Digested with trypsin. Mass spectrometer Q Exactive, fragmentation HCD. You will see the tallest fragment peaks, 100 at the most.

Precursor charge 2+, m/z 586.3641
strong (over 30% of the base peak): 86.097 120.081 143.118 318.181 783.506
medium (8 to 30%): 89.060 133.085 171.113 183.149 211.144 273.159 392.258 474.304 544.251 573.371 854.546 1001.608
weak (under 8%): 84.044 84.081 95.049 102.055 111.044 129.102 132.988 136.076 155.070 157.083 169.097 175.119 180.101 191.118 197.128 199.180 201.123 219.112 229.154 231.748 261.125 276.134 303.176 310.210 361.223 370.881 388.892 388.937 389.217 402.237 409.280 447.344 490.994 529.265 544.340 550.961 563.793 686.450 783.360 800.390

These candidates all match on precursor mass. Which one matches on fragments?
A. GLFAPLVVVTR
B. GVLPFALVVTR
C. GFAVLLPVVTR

A. The b and y ions that match come to 11 for A, 2 for B and 3 for C.

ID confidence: 0.99
Fragment assignments: y1 +R at 175.119 | y4 +VVT at 474.304 | y5 +V at 573.371 | y6 +L at 686.450 | y7 +P at 783.506 | y7(2+) at 392.258 | y8 +A at 854.546 | y9 +F at 1001.608 | b2 +GL at 171.113 | b3 +F at 318.181 | b4 +A at 389.217 | a2 at 143.118 | a4 at 361.223 | AP internal at 169.097 | PL-CO internal at 183.149 | FA-CO internal at 191.118 | VT internal at 201.123 | PL internal at 211.144 | FA internal at 219.112 | PLV internal at 310.210 | PLVV internal at 409.280 | immonium L/I at 86.097 | immonium F at 120.081